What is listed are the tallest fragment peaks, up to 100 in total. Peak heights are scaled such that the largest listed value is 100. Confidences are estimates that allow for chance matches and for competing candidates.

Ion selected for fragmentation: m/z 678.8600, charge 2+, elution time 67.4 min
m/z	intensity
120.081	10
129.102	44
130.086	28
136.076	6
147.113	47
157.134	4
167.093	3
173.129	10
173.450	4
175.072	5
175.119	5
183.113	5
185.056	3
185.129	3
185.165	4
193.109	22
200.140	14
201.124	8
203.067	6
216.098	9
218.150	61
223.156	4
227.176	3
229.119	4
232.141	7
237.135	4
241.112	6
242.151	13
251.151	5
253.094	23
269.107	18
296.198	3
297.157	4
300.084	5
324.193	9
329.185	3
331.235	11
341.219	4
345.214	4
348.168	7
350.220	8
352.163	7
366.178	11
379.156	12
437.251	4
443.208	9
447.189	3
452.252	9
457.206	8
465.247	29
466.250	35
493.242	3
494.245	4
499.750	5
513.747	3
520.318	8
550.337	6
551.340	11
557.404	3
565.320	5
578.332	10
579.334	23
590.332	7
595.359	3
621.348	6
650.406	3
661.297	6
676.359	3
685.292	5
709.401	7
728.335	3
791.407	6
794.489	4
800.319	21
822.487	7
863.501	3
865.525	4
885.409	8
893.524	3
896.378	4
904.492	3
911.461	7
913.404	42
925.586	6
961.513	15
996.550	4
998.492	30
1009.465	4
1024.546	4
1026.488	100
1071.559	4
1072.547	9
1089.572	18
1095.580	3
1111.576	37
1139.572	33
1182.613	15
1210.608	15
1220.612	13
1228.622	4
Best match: DSDNPRDLLIAK (confidence 99%)
PTMs: none | Elemental formula: C57H97N17O21 | Theoretical neutral mass: 1355.7045 Da | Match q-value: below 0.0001 | From protein: Citrate lyase alpha chain (citF, D5RB15) | Taxon: Fusobacterium nucleatum | Measured neutral mass: 1355.705 Da | Order not fixed by the main ion series: P5-R6
Fragment ions: 147.113 = y1+, 218.150 = y2+, 331.235 = y3+, 557.404 = y5+, 925.586 = y8+, 520.318 = y9++, 621.348 = y11++, 203.067 = b2+, 685.292 = b6+, 800.319 = b7+, 913.404 = b8+, 457.206 = b8++, 1026.488 = b9+, 513.747 = b9++, 1139.572 = b10+, 1210.608 = b11+, 129.102 = y1-H2O+, 130.086 = y1-NH3+, 200.140 = y2-H2O+, 201.124 = y2-NH3+, 185.056 = b2-H2O+, 300.084 = b3-H2O+, 896.378 = b8-NH3+, 1009.465 = b9-NH3+, 175.072 = a2+, 885.409 = a8+, 998.492 = a9+, 1111.576 = a10+, 1182.613 = a11+, 595.359 = int(PRDLL)
Probably co-isolated: HMQGLLPYGEGR/2 at m/z 679.34, with 175.119 = y1+, 232.141 = y2+, 269.107 = b2+, 791.407 = y7+, 904.492 = y8+, 961.513 = y9+, 1089.572 = y10+, 1220.612 = y11+

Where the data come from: Origin (species): Fusobacterium nucleatum subsp. nucleatum ATCC 23726. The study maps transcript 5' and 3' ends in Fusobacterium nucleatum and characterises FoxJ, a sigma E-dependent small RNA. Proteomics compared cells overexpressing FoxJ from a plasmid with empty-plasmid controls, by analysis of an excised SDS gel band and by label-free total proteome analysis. Proteolysis: trypsin. Instrument: Orbitrap Fusion, HCD.